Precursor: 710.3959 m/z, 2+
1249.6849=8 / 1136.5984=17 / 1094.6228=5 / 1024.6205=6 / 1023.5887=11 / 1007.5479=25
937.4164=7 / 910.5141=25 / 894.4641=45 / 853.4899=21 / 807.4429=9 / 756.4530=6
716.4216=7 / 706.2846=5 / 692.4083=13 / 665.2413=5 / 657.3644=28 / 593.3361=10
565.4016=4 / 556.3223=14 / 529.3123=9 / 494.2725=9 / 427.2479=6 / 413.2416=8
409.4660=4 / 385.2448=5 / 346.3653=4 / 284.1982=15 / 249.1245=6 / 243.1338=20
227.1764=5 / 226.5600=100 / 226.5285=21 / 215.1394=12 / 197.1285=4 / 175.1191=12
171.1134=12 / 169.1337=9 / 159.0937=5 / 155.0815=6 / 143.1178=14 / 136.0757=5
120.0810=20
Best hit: GILEISDVVFATR
Reliability: 0.99
Modifications: none
Elemental formula: C64H106N16O20
Calculated mass: 1418.7769 Da
Precursor error: +0.2 ppm
Matched intensity: 38%
Cleavages seen: 9 of 12
Explained peaks: 120.0810: Imm-F; 143.1178: a2; 171.1134: b2; 175.1191: y1; 284.1982: b3; 385.2448: a4; 413.2416: b4; 494.2725: y4; 593.3361: y5; 692.4083: y6; 807.4429: y7; 894.4641: y8; 1007.5479: y9; 1136.5984: y10; 1249.6849: y11

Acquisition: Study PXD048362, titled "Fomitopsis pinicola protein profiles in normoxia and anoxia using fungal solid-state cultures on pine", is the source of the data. The analysed material came from Fomitopsis pinicola. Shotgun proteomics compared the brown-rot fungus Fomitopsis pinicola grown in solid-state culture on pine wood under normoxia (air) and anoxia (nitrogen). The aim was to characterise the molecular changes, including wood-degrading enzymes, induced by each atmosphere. The digest was prepared with trypsin. These spectra were measured on Orbitrap Exploris 480.